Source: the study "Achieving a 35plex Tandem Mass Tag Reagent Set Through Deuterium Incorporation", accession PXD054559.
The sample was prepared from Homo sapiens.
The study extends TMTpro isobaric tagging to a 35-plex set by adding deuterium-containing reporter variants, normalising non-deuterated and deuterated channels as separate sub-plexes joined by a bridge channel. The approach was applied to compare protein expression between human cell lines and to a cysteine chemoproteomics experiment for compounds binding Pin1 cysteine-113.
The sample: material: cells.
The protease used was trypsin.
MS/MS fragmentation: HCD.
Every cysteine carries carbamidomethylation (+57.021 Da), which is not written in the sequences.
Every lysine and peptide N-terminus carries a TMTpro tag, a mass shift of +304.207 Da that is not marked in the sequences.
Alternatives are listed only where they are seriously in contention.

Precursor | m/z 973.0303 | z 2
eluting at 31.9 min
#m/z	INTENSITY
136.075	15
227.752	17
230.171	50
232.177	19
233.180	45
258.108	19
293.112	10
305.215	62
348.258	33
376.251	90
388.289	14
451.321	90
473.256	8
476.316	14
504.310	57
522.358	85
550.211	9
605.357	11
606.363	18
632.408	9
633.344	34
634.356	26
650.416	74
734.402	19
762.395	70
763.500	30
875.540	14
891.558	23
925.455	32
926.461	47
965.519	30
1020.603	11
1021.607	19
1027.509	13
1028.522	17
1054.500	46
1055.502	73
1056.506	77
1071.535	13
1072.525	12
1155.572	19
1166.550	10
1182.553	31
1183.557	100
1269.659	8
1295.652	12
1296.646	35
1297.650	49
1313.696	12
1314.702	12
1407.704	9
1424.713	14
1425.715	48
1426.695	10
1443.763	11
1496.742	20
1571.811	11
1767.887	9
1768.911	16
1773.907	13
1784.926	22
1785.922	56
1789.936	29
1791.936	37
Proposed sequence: AQEEYEQIQAK (prob. 0.99)
Modified residues: only the fixed ones; Elemental formula: C73[13C]14H139N17[15N]4O28; Monoisotopic mass: 1944.0450 Da; Precursor error: +0.6 ppm; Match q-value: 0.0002; Source protein: Thyroid transcription factor 1-associated protein 26 (CCDC59, Q9P031); Location: 172-182
Interpreted peaks: [(136.08, "Imm-Y"), (305.22, "tag ion"), (348.26, "a1"), (376.25, "b1"), (451.32, "y1"), (476.32, "a2"), (504.31, "b2"), (522.36, "y2"), (550.21, "QEEY internal"), (605.36, "a3"), (632.41, "y3-H2O"), (650.42, "y3"), (734.40, "a4"), (762.40, "b4"), (763.50, "y4"), (891.56, "y5"), (925.46, "b5"), (1020.60, "y6"), (1054.50, "b6"), (1182.55, "b7"), (1295.65, "b8"), (1424.71, "y9-NH3")]